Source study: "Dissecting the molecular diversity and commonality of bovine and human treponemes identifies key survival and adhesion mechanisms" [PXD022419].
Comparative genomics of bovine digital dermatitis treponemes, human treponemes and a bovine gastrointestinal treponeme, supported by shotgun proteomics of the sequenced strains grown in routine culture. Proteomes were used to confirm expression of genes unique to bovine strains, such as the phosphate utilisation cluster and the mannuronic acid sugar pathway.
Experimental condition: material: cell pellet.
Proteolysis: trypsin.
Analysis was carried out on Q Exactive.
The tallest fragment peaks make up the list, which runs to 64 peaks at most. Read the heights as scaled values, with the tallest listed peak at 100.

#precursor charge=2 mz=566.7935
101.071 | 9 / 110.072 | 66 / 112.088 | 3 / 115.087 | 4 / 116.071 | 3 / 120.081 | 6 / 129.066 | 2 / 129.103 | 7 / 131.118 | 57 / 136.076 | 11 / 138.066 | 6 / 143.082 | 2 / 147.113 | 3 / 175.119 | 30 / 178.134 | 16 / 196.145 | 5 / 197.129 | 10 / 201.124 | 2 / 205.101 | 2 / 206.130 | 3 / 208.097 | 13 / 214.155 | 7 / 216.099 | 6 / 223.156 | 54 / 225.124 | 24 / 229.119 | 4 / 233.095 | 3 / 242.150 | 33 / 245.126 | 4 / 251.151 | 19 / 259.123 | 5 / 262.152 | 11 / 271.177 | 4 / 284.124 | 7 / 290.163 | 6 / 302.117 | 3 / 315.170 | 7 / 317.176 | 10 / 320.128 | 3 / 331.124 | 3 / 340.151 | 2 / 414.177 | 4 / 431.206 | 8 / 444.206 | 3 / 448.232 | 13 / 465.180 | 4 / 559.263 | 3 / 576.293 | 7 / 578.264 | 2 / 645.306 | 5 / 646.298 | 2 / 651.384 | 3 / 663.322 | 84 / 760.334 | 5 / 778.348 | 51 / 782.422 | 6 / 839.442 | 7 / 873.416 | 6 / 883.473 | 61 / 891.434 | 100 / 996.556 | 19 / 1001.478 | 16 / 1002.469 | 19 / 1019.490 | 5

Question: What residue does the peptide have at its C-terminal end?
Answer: It is arginine (R).

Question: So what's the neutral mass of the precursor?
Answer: 1131.572 Da [(m/z − 1.00728) × 2].

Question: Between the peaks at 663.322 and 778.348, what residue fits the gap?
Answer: The gap comes to 115.026. The residue that fits is aspartate (D), residue mass 115.027.

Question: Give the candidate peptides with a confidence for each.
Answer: LQLDSQWSR
Reliability: 99%
Also possible: -

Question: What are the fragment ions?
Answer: 101.071 [imm(Q)] | 112.088 [imm(R-NH3)] | 175.119 [y1] | 201.124 [internal LD-CO] | 214.155 [a2] | 216.099 [internal SQ] | 225.124 [b2-NH3] | 229.119 [internal LD] | 242.150 [b2] | 245.126 [y2-NH3] | 262.152 [y2] | 331.124 [internal DSQ] | 431.206 [y3-NH3] | 448.232 [y3] | 559.263 [y4-NH3] | 576.293 [y4] | 645.306 [y5-H2O] | 646.298 [y5-NH3] | 663.322 [y5] | 760.334 [y6-H2O] | 778.348 [y6] | 873.416 [y7-H2O] | 891.434 [y7] | 1001.478 [y8-H2O] | 1002.469 [y8-NH3] | 1019.490 [y8]
Probable second peptide in the scan: HITMSYILR, 2+, precursor 567.31. Ions: 251.151 [b2] | 651.384 [y5] | 782.422 [y6] | 883.473 [y7] | 996.556 [y8]